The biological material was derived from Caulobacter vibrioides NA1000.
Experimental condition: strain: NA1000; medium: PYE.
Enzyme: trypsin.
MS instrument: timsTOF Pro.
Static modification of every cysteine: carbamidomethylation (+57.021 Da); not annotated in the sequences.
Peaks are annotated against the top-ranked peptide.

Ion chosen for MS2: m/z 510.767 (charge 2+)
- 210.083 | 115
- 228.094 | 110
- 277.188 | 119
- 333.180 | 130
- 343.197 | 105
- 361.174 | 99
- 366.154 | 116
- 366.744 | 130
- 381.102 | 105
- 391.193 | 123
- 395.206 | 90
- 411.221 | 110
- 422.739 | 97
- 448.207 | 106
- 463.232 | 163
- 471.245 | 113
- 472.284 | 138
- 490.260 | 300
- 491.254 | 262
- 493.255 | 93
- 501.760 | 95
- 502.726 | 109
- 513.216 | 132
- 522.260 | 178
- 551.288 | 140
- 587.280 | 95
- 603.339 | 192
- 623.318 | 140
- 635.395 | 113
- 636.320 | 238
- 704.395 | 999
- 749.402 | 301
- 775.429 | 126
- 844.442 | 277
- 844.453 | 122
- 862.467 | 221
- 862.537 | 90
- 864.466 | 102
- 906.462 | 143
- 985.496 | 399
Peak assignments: y3 +DTR = 391.193; y4 +V = 490.260; y5 +I = 603.339; y6 +T = 704.395; y7 +A = 775.429; y8 +S = 862.467; y8-H2O = 844.453; b3-H2O = 228.094; prec-H2O++ = 501.760
Interpretation: GTSATIVDTR (confidence 99%)
Modifications: none | Theoretical neutral mass: 1019.5247 Da | Share of listed intensity explained: 33% | Cleavages seen: 6 of 9 | Precursor neutral mass: 1019.519 Da